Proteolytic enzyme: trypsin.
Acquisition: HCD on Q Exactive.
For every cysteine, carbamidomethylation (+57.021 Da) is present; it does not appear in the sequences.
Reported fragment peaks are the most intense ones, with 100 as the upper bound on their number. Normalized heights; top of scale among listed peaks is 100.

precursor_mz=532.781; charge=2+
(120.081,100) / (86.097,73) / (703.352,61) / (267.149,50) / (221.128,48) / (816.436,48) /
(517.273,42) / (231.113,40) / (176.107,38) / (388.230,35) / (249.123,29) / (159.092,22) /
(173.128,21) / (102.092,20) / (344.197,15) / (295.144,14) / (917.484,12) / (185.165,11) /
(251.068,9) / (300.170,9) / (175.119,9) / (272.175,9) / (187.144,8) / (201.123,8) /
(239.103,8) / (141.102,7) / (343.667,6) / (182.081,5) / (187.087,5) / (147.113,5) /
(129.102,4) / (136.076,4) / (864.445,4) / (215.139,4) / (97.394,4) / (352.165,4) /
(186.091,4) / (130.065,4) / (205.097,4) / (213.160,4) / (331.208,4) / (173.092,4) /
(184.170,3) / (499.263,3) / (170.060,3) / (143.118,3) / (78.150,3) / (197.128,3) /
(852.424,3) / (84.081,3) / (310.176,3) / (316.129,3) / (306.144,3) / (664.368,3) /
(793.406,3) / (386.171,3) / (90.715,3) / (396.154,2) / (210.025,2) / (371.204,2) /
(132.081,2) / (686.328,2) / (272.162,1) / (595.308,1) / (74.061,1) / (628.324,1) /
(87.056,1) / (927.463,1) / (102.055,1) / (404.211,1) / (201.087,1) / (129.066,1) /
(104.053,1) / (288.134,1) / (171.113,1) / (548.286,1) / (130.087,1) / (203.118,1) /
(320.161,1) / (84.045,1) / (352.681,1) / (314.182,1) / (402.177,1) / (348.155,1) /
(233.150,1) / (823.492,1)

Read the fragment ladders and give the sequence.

Precursor (2+) at m/z 532.781: neutral mass 1063.547 Da.

y series | from C-terminus | start H2O + H+ (19.018):
y1 175.119: +156.101 = R
y ion 331.208: +156.089 = possibly R, or G + V
y ion 388.230: +57.022 = G
y ion 517.273: +129.043 = E
y ion 703.352: +186.079 = W
y ion 816.436: +113.084 = L/I
y ion 917.484: +101.048 = T
Step from the final y ion to the whole peptide (MH+): 147.07 = F

Here is the b series, read from the N-terminus and starting from a proton (1.007):
b2 249.123: +248.116 = possibly F + T
b4 548.286: +299.163 = possibly L/I + W

From these steps alone: FTLWEG<gap 156.089>R. Read L as L or I.

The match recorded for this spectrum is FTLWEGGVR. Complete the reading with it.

The gap of 156.089 is GV, calculated 156.090.
Calculated mass 1063.545 Da; observed 1063.547 Da.

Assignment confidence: 99%
Marked peaks: 120.081 (imm(F)), 86.097 (imm(L/I)), 703.352 (y6), 221.128 (a2), 816.436 (y7), 517.273 (y5), 231.113 (b2-H2O), 388.230 (y4), 249.123 (b2), 159.092 (imm(W)), 344.197 (b3-H2O), 917.484 (y8), 300.170 (internal-LW), 175.119 (y1), 272.175 (internal-LW-CO), 187.144 (internal-TL-CO), 343.667 (y6-NH3 2+), 215.139 (internal-TL), 331.208 (y3), 499.263 (y5-H2O), 197.128 (internal-TL-H2O), 316.129 (internal-WE), 371.204 (y4-NH3), 686.328 (y6-NH3), 74.061 (imm(T)), 102.055 (imm(E)), 288.134 (internal-WE-CO), 548.286 (b4), 84.045 (imm(E-H2O)), 314.182 (y3-NH3)